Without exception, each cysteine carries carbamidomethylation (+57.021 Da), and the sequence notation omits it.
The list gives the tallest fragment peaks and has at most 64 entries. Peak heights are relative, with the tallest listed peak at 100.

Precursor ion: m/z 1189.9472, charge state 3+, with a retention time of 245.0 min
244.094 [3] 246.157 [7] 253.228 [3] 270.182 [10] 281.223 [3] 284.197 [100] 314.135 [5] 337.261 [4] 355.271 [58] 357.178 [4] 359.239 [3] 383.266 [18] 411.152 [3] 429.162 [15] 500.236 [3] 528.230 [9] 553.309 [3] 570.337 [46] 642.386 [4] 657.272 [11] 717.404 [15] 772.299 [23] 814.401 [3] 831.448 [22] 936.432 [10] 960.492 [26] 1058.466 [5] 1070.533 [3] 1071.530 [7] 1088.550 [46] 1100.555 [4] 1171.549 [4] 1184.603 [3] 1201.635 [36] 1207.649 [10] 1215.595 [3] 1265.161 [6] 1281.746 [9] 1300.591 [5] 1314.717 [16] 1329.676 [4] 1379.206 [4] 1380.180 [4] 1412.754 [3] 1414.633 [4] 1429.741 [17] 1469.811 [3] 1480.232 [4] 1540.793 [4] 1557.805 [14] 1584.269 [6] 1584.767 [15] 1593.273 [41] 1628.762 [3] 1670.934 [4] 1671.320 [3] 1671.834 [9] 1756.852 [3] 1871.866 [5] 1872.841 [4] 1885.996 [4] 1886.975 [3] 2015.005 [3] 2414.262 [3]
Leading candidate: LIGVPESDVEN[+0.9840]GTKLENTLQDIIQENFPNLAR (prob. 98%)
Modified residues: deamidation on N11 | Formula: C155H251N41O55 | Monoisotopic mass: 3566.8104 Da | Precursor mass error: +2.6 ppm | Backbone bonds with an ion: 21 of 31 | Protein: LINE-1 retrotransposable element ORF1 protein (L1RE1, Q9UN81) | Position in protein: 160-191
Peak identities: 244.09 = internal EN, 246.16 = y2, 270.18 = internal IGV, 284.20 = b3, 314.14 = internal PES, 355.27 = a4, 357.18 = internal LEN, 359.24 = y3, 383.27 = b4, 429.16 = internal PESD, 528.23 = internal PESDV, 553.31 = y5-NH3, 570.34 = y5, 657.27 = internal PESDVE, 717.40 = y6, 831.45 = y7, 960.49 = y8, 1070.53 = y9-H2O, 1071.53 = y9-NH3, 1088.55 = y9, 1184.60 = y10-NH3, 1201.64 = y10, 1207.65 = y21(2+), 1265.16 = y22(2+), 1314.72 = y11, 1329.68 = y23(2+), 1379.21 = y24(2+), 1429.74 = y12, 1480.23 = y26(2+), 1540.79 = y13-NH3, 1557.81 = y13, 1584.27 = y28-H2O(2+), 1584.77 = y28-NH3(2+), 1593.27 = y28(2+), 1671.32 = y30(2+), 1671.83 = y30(2+) M+1, 1886.00 = y16, 2015.01 = y17, 2414.26 = y21

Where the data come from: Taxonomy: Homo sapiens. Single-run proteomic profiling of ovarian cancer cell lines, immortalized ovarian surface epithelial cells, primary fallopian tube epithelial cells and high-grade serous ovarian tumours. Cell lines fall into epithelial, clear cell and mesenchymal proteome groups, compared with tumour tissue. Sample details: material: cell line; strain: COV318. Protease for the digest: trypsin. The spectra were recorded with HCD fragmentation.